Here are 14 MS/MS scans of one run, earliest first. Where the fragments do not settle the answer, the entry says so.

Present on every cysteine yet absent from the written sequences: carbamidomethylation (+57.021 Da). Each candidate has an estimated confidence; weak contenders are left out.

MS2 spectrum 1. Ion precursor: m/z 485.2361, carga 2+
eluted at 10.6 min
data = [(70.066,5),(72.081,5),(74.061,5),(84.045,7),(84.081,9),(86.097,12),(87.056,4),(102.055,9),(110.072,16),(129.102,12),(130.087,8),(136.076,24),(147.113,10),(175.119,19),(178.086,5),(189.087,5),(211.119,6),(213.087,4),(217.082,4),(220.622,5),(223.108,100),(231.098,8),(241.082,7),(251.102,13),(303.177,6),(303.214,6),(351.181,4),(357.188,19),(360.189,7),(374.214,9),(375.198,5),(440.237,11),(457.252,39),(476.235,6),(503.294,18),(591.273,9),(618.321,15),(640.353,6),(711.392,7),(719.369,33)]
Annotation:
147.113	y1
303.214	y2
503.294	y4
618.321	y5
719.369	y6
360.189	y6++
251.102	b2
129.102	y1-H2O
130.087	y1-NH3
351.181	y6-H2O++
223.108	a2
476.235	p-H2O++
189.087	internal TD-CO
217.082	internal TD
357.188	internal AER
74.061	imm(T)
84.045	imm(E-H2O)
84.081	imm(K-NH3)
102.055	imm(E)
136.076	imm(Y)
Peptide matches:
1. SYTDAERK (very strong)
Elemental formula: C40H64N12O16
Theoretical neutral mass: 968.4563 Da
Error: +1.4 ppm
Backbone bonds with an ion: 5 of 7
Neutral mass: 968.458 Da
Order not fixed by the main ion series: S1-Y2, A5-E6

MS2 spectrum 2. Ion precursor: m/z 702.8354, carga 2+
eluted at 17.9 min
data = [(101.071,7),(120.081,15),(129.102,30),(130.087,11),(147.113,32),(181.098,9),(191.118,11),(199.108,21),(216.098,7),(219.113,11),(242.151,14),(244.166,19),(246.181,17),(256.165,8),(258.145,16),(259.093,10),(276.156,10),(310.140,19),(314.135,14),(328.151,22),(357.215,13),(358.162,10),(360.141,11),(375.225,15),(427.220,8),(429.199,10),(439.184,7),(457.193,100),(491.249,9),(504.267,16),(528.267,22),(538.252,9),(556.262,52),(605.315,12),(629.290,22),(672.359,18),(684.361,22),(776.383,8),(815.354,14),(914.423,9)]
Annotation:
147.113	y1
276.156	y2
491.249	y4
776.383	y7
629.290	b5
815.354	b7
914.423	b8
129.102	y1-H2O
130.087	y1-NH3
258.145	y2-H2O
101.071	imm(Q)
Peptide matches:
1. IRDEN[Deamidated]GEVSQEK (strong)
Elemental formula: C56H93N17O25
Theoretical neutral mass: 1403.6529 Da
Error: +2.4 ppm
Backbone bonds with an ion: 5 of 11
Neutral mass: 1403.656 Da
Order not fixed by the main ion series: I1-N5, G6-E7, S9-Q10

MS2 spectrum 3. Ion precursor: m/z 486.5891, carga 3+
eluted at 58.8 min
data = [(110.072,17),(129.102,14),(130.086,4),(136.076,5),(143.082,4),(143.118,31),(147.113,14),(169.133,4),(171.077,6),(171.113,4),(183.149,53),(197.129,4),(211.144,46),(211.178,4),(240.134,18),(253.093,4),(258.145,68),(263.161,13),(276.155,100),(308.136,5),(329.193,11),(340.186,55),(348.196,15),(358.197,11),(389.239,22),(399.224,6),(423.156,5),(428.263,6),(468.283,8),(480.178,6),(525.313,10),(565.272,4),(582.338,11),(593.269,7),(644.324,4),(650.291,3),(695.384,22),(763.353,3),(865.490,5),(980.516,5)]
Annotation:
329.193	y3
428.263	y4
525.313	y5
263.161	y5++
582.338	y6
695.384	y7
348.196	y7++
865.490	y9
980.516	y10
644.324	y13++
171.113	b2
593.269	b6
650.291	b7
143.118	a2
565.272	a6
308.136	internal P[Oxidation]GH
110.072	imm(H)
Peptide matches:
1. GLP[Oxidation]GHDGLP[Oxidation]GPVGPR (moderate)
Neutral mass: 1456.745 Da

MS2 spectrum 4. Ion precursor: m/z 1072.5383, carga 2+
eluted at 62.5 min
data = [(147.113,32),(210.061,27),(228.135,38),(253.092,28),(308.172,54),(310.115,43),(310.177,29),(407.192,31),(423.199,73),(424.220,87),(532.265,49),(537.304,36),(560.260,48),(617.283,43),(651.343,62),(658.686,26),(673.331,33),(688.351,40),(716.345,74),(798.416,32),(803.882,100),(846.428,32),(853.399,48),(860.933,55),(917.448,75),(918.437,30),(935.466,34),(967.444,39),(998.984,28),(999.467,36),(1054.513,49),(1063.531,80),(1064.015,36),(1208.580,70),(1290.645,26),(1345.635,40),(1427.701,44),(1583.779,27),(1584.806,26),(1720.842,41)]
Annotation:
147.113	y1
310.177	y2
424.220	y3
537.304	y4
651.343	y5
798.416	y6
935.466	y7
1063.531	y8
1290.645	y10
1427.701	y11
1583.779	y13
1720.842	y14
860.933	y14++
918.437	y15++
308.172	b3
423.199	b4
560.260	b5
617.283	b6
716.345	b7
853.399	b8
967.444	b9
1208.580	b11
1345.635	b12
673.331	b12++
803.882	b14++
917.448	b16++
998.984	b17++
407.192	y3-NH3
532.265	b10-NH3++
688.351	a7
228.135	internal NL
253.092	internal HD
310.115	internal GHD
Peptide matches:
1. IGHDHGVHNLQHFNINYK isolated at M+1 (very strong)
Elemental formula: C96H139N31O26
Theoretical neutral mass: 2142.0508 Da
Backbone bonds with an ion: 15 of 17
Neutral mass: 2143.062 Da (M+1 peak)
Order not fixed by the main ion series: I1-H3

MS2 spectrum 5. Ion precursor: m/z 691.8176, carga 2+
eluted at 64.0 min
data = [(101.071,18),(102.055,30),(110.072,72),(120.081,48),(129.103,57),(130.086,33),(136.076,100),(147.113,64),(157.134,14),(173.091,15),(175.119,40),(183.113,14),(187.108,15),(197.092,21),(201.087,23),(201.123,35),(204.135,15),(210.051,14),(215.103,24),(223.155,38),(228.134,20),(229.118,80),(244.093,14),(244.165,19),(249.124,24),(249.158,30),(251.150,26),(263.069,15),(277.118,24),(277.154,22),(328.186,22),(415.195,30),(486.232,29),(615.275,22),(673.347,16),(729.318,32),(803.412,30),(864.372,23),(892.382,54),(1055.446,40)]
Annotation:
147.113	y1
204.135	y2
415.195	y4
486.232	y5
615.275	y6
729.318	y7
892.382	y8
1055.446	y9
229.118	b2
328.186	b3
129.103	y1-H2O
130.086	y1-NH3
187.108	y2-NH3
201.123	a2
173.091	internal EA-CO
201.087	internal EA
215.103	internal DV
244.093	internal NE
102.055	imm(E)
136.076	imm(Y)
Peptide matches:
1. IDVYYNEANN[Ammonia-loss]GK (very weak)
2. IDVYYNEAN[Ammonia-loss]NGK (very weak)
Same sequence; the site is what is uncertain.
Neutral mass: 1381.621 Da

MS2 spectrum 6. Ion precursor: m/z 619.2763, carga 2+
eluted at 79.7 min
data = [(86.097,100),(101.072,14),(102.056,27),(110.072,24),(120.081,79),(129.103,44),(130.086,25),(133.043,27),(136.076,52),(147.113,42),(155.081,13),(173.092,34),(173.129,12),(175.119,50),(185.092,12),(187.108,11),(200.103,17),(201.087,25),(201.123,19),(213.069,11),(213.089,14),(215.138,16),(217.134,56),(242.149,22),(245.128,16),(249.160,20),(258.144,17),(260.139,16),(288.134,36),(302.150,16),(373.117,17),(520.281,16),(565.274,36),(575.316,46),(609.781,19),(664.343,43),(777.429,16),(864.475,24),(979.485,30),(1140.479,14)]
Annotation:
147.113	y1
1140.479	y9
245.128	b2
129.103	y1-H2O
130.086	y1-NH3
258.144	y2-H2O
217.134	a2
86.097	imm(L/I)
102.056	imm(E)
120.081	imm(F)
Peptide matches:
1. PFEDMNDLEK (weak)
Neutral mass: 1236.538 Da

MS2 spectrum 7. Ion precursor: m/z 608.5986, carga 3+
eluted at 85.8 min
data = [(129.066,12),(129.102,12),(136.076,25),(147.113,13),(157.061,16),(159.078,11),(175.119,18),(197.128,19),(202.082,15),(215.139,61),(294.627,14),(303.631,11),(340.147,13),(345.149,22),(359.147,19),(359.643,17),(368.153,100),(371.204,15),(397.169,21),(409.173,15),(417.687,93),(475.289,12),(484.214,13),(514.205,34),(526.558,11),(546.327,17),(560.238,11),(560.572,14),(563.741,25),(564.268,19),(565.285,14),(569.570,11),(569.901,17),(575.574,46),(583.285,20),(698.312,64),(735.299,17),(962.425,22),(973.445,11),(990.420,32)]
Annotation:
575.574	y14+++
371.204	b3
583.285	b5
698.312	b6
990.420	b8
962.425	a8
136.076	imm(Y)
Peptide matches:
1. VDRPDDYEPPVQQEV, carrying a calcium ion in place of two protons (+37.947 Da) at an undetermined site (weak)
Neutral mass: 1822.774 Da

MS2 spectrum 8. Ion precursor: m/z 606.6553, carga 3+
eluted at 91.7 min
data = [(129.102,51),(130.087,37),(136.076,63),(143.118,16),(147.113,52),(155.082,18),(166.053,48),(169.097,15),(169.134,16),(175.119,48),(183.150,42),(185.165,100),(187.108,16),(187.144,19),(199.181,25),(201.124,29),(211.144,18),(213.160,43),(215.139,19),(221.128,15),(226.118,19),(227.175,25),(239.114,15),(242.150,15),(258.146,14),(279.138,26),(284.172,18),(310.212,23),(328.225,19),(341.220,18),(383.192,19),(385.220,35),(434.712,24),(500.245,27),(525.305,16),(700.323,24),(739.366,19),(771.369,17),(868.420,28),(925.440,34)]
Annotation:
147.113	y1
284.172	y2
385.220	y3
500.245	y4
700.323	y6
771.369	y7
868.420	y8
434.712	y8++
925.440	y9
739.366	y15++
213.160	b2
341.220	b3
129.102	y1-H2O
130.087	y1-NH3
185.165	a2
155.082	internal GP
169.097	internal PA
183.150	internal PL-CO
211.144	internal PL
226.118	internal QP
239.114	internal TH
242.150	internal IQ
383.192	internal PLGD
Peptide matches:
1. VIQPLGDGLGPAAEN[Deamidated]THK (very strong)
Elemental formula: C79H128N22O27
Theoretical neutral mass: 1816.9319 Da
Error: +6.7 ppm
Backbone bonds with an ion: 10 of 17
Neutral mass: 1816.944 Da
Order not fixed by the main ion series: V1-I2, P4-L9, A13-E14

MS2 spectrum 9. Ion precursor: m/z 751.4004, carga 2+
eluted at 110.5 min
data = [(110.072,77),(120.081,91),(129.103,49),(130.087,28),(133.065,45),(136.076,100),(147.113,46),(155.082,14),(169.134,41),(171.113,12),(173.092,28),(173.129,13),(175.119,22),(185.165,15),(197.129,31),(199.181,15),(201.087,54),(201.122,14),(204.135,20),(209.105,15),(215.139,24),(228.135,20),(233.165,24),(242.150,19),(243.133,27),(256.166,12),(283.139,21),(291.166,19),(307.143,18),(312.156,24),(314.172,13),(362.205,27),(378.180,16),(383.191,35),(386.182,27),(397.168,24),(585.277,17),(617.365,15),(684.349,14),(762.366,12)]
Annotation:
147.113	y1
204.135	y2
291.166	y3
362.205	y4
201.087	b2
314.172	b3
129.103	y1-H2O
130.087	y1-NH3
173.092	a2
Peptide matches:
1. AELEEQLNLVASGK isolated at M+1 (moderate)
Neutral mass: 1500.786 Da (M+1 peak)

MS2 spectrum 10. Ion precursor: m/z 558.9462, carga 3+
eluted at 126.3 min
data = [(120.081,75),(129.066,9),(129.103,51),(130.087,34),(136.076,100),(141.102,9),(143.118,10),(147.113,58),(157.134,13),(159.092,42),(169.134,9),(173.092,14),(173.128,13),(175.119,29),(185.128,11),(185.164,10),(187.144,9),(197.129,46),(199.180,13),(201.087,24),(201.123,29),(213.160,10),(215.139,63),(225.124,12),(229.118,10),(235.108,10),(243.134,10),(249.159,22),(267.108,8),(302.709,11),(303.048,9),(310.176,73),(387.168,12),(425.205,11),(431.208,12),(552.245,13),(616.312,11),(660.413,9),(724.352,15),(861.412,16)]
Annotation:
147.113	y1
310.176	y2
425.205	y3
724.352	y6
861.412	y7
431.208	y7++
616.312	y10++
243.134	b2
129.103	y1-H2O
130.087	y1-NH3
225.124	b2-H2O
215.139	a2
157.134	internal LA-CO
173.092	internal AE-CO
185.128	internal LA
201.087	internal AE
267.108	internal HE
387.168	internal AEW
136.076	imm(Y)
159.092	imm(W)
Peptide matches:
1. ELAEWALHEAVDYK isolated at M+1 (very strong)
Elemental formula: C77H112N18O24
Theoretical neutral mass: 1672.8097 Da
Backbone bonds with an ion: 7 of 13
Neutral mass: 1673.817 Da (M+1 peak)
Order not fixed by the main ion series: E1-L2, A3-E4, W5-L7, E9-V11

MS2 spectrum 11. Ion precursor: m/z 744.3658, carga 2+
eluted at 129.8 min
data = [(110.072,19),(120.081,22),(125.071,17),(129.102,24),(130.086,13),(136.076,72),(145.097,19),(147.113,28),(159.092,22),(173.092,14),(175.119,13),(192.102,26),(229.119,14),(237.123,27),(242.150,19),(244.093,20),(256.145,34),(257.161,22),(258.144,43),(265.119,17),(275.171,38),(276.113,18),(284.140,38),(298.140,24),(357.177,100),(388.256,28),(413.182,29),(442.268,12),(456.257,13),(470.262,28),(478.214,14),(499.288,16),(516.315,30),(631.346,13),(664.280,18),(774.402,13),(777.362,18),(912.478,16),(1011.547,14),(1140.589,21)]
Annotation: -
Peptide matches: unknown
Neutral mass: 1486.717 Da

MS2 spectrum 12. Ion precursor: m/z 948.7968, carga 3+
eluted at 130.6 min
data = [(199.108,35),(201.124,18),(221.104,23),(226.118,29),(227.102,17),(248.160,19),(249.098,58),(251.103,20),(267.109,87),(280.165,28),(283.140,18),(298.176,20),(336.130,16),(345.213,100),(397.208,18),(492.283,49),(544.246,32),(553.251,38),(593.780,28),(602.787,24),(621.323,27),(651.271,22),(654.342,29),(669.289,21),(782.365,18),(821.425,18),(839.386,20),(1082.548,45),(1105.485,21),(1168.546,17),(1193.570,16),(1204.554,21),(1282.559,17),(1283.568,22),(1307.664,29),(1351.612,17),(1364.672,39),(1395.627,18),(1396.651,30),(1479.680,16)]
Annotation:
248.160	y2
345.213	y3
492.283	y4
621.323	y5
821.425	y7
1082.548	y10
1307.664	y12
654.342	y12++
1364.672	y13
267.109	b2
669.289	b6
782.365	b7
1105.485	b10
553.251	b10++
1204.554	b11
602.787	b11++
1351.612	b12
1479.680	b13
1193.570	y11-NH3
249.098	b2-H2O
336.130	b3-H2O
651.271	b6-H2O
544.246	b10-H2O++
593.780	b11-H2O++
199.108	internal PT
201.124	internal TV
226.118	internal PQ
283.140	internal QGP
Peptide matches:
1. EHSSVEIHGEVFQGPQGGFTVEFPTK isolated at M+1 (very strong)
Elemental formula: C128H187N33O41
Theoretical neutral mass: 2842.3562 Da
Backbone bonds with an ion: 14 of 25
Neutral mass: 2843.369 Da (M+1 peak)
Order not fixed by the main ion series: E1-H2, S3-E6, H8-E10, P15-Q16, G17-F19, T20-V21, T25-K26

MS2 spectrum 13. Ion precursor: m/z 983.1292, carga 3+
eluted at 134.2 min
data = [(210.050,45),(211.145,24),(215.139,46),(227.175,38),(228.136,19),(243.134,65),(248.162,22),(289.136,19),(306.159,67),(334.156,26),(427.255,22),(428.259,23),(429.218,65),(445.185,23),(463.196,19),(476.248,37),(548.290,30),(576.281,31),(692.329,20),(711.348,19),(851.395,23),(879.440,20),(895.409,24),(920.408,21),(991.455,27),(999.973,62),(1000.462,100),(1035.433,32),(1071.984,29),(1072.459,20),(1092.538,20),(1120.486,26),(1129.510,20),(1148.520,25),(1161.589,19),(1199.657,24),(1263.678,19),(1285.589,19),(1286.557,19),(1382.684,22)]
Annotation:
248.162	y2
476.248	y4
692.329	y6
920.408	y8
1035.433	y9
1148.520	y10
1285.589	y11
999.973	y19++
1071.984	y21++
1129.510	y22++
243.134	b2
429.218	b3
576.281	b4
991.455	y19-NH3++
1120.486	y22-H2O++
215.139	a2
548.290	a4
211.145	internal PL
306.159	internal WF-CO
334.156	internal WF
445.185	internal EWF-H2O
463.196	internal EWF
Peptide matches:
1. IEWFLN[Deamidated]GSPLSSGGNTHIDNNTDNNTK isolated at M+1 (moderate)
2. IEWFLNGSPLSSGGNTHIDNNTDNNTK isolated at M+2 (very weak)
The 1 Da shift has two readings: isotope or deamidation.
Neutral mass: 2946.366 Da (M+1 peak)

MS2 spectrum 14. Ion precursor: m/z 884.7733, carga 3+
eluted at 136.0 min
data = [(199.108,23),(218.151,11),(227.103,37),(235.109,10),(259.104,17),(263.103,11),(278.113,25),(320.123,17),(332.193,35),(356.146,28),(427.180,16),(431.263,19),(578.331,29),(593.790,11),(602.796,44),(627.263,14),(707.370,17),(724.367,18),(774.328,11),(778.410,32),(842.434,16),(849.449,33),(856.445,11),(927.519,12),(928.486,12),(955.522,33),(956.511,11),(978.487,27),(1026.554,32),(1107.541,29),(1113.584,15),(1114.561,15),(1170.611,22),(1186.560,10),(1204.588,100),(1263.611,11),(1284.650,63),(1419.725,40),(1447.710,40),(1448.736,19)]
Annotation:
218.151	y2
332.193	y3
431.263	y4
578.331	y5
707.370	y6
778.410	y7
849.449	y8
978.487	y9
1107.541	y10
1204.588	y11
602.796	y11++
842.434	b8
955.522	b9
1026.554	b10
1113.584	b11
1170.611	b12
1284.650	b13
1447.710	b14
724.367	b14++
1186.560	y11-H2O
593.790	y11-H2O++
1419.725	a14
199.108	internal PE-CO
227.103	internal PE
259.104	internal SGN
278.113	internal NY
356.146	internal PEE
427.180	internal PEEA
627.263	internal PEEAAE
Peptide matches:
1. AVADLRESIASGNYPEEAAEFVNAK isolated at M+1 (very strong)
Elemental formula: C115H179N31O41
Theoretical neutral mass: 2650.2875 Da
Backbone bonds with an ion: 16 of 24
Neutral mass: 2651.298 Da (M+1 peak)
Order not fixed by the main ion series: A1-S8, A24-K25

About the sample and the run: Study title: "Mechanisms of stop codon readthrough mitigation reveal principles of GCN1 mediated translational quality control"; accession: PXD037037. The study covers Caenorhabditis elegans and Homo sapiens. Proteolytic enzyme: trypsin. Mass spectrometer: Q Exactive HF. Fragmentation method: HCD.